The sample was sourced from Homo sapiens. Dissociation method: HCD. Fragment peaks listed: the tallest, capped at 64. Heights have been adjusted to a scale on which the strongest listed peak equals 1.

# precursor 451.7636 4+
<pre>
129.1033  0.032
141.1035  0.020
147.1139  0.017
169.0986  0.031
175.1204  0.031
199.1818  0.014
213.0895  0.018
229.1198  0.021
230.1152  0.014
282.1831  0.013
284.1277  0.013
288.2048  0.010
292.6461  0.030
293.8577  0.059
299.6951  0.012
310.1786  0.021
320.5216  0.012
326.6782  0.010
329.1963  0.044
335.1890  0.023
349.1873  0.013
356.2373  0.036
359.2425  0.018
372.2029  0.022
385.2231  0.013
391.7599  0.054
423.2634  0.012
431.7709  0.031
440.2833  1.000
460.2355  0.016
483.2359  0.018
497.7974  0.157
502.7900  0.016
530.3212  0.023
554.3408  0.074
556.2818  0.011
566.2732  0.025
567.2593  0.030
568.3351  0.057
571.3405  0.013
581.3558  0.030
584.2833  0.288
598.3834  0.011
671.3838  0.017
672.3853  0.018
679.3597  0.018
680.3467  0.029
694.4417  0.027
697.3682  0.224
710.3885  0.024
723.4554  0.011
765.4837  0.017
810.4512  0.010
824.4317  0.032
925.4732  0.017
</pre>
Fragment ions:
y1+ +R	175.1204
y3+ +PG	329.1963
y5+ +LR	598.3834
y5++	299.6951
y6++ +I	356.2373
y7++ +A	391.7599
y8++ +P	440.2833
y8+++	293.8577
y9++ +D	497.7974
y10++ +I	554.3408
y14+++	530.3212
y15+++ +N	568.3351
b3+ +TNR	372.2029
b5+ +PD	584.2833
b5++	292.6461
b6+ +I	697.3682
b6++	349.1873
b7+ +I	810.4512
b8+ +D	925.4732
y5-NH3+	581.3558
y6-NH3+	694.4417
y7-NH3+	765.4837
y8-NH3++	431.7709
b5-H2O+	566.2732
b5-NH3+	567.2593
b6-H2O+	679.3597
b6-NH3+	680.3467
PA-CO internal	141.1035
PA internal	169.0986
PD internal	213.0895
DI internal	229.1198
PAI internal	282.1831
DPA internal	284.1277
NRPD internal	483.2359
ID: TNRPDIIDPAILRPGR, probability 0.40; or TNRPDILDPALLRPGR, probability 0.40; or TNRPDLLDPALLRPGR, probability 0.15
The sequence fits with Ile and with Leu.
Neutral mass: 1803.025 Da